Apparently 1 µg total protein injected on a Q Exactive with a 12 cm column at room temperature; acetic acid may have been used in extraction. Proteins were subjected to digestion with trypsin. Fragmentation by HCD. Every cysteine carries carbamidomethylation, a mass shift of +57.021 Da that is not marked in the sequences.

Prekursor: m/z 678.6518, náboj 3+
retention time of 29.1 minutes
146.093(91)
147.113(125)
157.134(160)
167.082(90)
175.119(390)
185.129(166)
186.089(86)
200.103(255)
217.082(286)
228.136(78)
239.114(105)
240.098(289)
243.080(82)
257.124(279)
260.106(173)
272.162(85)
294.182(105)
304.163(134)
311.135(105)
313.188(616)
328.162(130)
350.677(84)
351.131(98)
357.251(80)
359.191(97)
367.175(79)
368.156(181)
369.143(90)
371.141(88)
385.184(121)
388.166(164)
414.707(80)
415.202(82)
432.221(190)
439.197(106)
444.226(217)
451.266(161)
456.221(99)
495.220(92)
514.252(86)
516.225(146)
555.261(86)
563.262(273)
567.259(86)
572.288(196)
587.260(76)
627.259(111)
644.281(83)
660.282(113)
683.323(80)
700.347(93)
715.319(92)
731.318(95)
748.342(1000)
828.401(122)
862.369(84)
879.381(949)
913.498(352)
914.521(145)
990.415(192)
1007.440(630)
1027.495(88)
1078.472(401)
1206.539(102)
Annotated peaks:
157.134  a2
175.119  y1
185.129  b2
186.089  internal AN
200.103  internal AQ
257.124  internal QQ
260.106  internal QM
304.163  y2
313.188  b3
328.162  internal QQA
385.184  internal QQQ
388.166  internal QMQ
432.221  y3
444.226  b4
456.221  internal QQQA
495.220  y8-H2O++
516.225  internal QMQQ
555.261  b5-NH3
563.262  y4
572.288  b5
660.282  y5-NH3
683.323  b6-NH3
700.347  b6
731.318  y6-NH3
748.342  y6
828.401  b7
879.381  y7
990.415  y8-NH3
1007.440  y8
1027.495  b9
1078.472  y9
1206.539  y10
Suggested sequence: IAQMQQQQAQMANMQER
How sure: near certain
Modified residues: none | Molecular formula: C80H136N28O28S3 | Theoretical neutral mass: 2032.9241 Da | Matched intensity: 67% | Cleavages seen: 14 of 16 | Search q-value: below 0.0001 | Neutral mass: 2032.934 Da